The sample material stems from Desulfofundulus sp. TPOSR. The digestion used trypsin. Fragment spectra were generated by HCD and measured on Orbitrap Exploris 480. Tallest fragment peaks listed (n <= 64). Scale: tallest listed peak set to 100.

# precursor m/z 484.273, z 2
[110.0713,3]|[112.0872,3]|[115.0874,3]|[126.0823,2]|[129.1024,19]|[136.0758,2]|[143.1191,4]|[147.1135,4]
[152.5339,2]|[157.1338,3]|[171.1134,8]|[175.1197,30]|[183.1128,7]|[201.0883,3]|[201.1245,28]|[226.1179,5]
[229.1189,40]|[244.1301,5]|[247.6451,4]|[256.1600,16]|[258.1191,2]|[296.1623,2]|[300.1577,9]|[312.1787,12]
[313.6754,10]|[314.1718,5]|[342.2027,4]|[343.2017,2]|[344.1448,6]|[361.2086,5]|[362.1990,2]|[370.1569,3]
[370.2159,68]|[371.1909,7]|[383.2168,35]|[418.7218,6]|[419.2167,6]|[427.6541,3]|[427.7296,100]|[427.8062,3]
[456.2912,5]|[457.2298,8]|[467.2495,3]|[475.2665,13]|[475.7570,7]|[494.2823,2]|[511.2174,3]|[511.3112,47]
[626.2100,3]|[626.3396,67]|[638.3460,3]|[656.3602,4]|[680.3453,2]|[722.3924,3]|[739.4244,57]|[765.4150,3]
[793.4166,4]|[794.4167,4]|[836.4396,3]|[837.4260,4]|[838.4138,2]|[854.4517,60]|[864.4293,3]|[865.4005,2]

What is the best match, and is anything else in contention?
IDLDKAHR
How sure: secure, 99%

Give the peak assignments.
imm. H 110.0713, imm. R-NH3 112.0872, y1 175.1197, a2 201.1245, b2 229.1189, internal DK 244.1301, y4-NH3 2+ 247.6451, y4 2+ 256.1600, y2 312.1787, y5 2+ 313.6754, b3 342.2027, internal DLD 344.1448, y6-H2O 2+ 361.2086, y6 2+ 370.2159, y3 383.2168, y7-H2O 2+ 418.7218, y7-NH3 2+ 419.2167, y7 2+ 427.7296, b4 457.2298, p-H2O 2+ 475.2665, p-NH3 2+ 475.7570, y4-NH3 494.2823, y4 511.3112, y5 626.3396, b6 656.3602, y6-NH3 722.3924, y6 739.4244, b7 793.4166, y7-H2O 836.4396, y7-NH3 837.4260, y7 854.4517